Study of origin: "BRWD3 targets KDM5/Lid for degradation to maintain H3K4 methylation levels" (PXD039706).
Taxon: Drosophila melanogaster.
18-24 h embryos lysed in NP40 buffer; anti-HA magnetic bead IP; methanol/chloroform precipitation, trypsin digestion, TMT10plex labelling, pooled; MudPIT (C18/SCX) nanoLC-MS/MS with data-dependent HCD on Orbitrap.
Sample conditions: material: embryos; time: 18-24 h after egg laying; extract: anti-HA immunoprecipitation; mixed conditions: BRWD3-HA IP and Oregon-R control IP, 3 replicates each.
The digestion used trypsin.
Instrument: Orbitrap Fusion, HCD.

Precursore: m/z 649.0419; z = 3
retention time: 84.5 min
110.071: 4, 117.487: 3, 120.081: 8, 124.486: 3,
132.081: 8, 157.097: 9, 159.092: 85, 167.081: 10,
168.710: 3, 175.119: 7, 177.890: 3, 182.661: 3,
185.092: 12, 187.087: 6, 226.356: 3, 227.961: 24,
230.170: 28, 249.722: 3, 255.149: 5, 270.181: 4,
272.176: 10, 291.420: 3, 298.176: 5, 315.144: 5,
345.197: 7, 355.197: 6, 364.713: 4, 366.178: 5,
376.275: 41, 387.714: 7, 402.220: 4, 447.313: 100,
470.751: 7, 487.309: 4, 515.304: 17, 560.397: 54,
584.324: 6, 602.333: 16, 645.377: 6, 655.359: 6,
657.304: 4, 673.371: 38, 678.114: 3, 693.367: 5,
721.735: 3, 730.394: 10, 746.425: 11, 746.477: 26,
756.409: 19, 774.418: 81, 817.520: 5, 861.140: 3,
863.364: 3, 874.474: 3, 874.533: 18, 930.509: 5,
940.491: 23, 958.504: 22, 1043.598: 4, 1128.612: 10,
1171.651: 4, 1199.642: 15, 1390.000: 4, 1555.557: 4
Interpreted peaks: y1 +K(+229.16) 376.275, y2 +A 447.313, y3 +L 560.397, y4 +W 746.477, y5 +A 817.520, y6 +G 874.533, b1 +(+229.16)-D 345.197, b2 +G 402.220, b3 +L 515.304, b4 +S 602.333, b5 +A 673.371, b6 +T 774.418, b8 +PS 958.504, b10 +IG 1128.612, b11 +A 1199.642, b4-H2O 584.324, b5-H2O 655.359, b6-H2O 756.409, b8-H2O 940.491, a3 487.309, a5 645.377, a6 746.425, a8 930.509, a11 1171.651, internal PS-CO 157.097, internal PS-H2O 167.081, internal PS 185.092, internal PSI 298.176, internal GAW 315.144, internal PSIG 355.197, imm. W 159.092, tag ion 230.170
Proposed peptides:
- (+229.16)-DGLSATPSIGAWLAK(+229.16) (99%)
Modified residues: a TMT 6/10/11-plex tag on the N-terminus and a TMT 6/10/11-plex tag on K15; Theoretical neutral mass: 1944.1086 Da; Explained intensity: 80%; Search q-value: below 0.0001; Source protein: Xaa-Pro aminopeptidase ApepP (ApepP, Q9VJG0); Protein's organism: Drosophila melanogaster; Neutral mass: 1944.104 Da; Order not fixed by the main ion series: P7-S8